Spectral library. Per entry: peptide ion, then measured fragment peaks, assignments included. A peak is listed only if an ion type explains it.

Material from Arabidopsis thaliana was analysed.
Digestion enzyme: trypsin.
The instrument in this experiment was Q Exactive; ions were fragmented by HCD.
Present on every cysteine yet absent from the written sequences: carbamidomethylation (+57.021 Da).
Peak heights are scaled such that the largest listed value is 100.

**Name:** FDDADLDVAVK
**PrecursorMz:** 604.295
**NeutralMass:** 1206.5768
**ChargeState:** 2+
Product m/z | INTENSITY | label
:--- | :--- | :---
120.081 | 100 | F immonium
129.103 | 9 | y1-H2O
130.087 | 6 | y1-NH3
143.118 | 6 | internal VA-CO
147.113 | 13 | y1
171.113 | 6 | internal VA
201.123 | 9 | internal DL-CO
229.117 | 7 | internal DL
229.155 | 31 | y2-NH3
235.108 | 28 | a2
246.182 | 7 | y2
263.104 | 21 | b2
286.140 | 6 | internal DVA
302.098 | 7 | internal DDA
317.219 | 16 | y3
328.186 | 6 | internal LDV
344.145 | 6 | internal DLD
378.131 | 16 | b3
416.288 | 11 | y4
531.318 | 8 | y5
644.400 | 12 | y6
759.428 | 18 | y7
830.468 | 11 | y8
945.492 | 18 | y9
1060.516 | 11 | y10
Confidence: 99%

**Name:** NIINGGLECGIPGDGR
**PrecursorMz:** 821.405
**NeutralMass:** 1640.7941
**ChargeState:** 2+
Product m/z | INTENSITY | label
:--- | :--- | :---
158.093 | 7 | y1-NH3
175.119 | 64 | y1
200.140 | 71 | a2
228.135 | 40 | b2
232.141 | 35 | y2
341.220 | 12 | b3
501.243 | 100 | y5
671.353 | 18 | y7
831.382 | 18 | y8
960.415 | 18 | y9
1301.588 | 10 | y13
Confidence: 99%

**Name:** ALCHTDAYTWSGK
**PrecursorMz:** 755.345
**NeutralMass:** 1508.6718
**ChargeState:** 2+
Product m/z | INTENSITY | label
:--- | :--- | :---
110.072 | 63 | H immonium
129.103 | 76 | y1-H2O
130.087 | 28 | y1-NH3
133.043 | 78 | C(cam) immonium
136.076 | 55 | Y immonium
147.113 | 62 | y1
157.134 | 57 | a2
159.092 | 52 | W immonium
185.129 | 11 | b2
186.124 | 23 | y2-H2O
187.109 | 59 | y2-NH3
204.134 | 65 | y2
270.105 | 22 | internal CH-CO
291.167 | 100 | y3
298.097 | 53 | internal CH
345.160 | 13 | b3
454.223 | 12 | a4
477.251 | 42 | y4
482.217 | 13 | b4
574.260 | 26 | y10-H2O++
578.295 | 35 | y5
583.266 | 57 | b5
654.276 | 27 | y11-H2O++
663.288 | 33 | y11++
698.292 | 21 | b6
741.353 | 26 | y6
769.335 | 28 | b7
812.405 | 23 | y7
927.423 | 35 | y8
932.399 | 24 | b8
1015.436 | 23 | b9-H2O
1028.471 | 39 | y9
1165.519 | 12 | y10
Confidence: 99%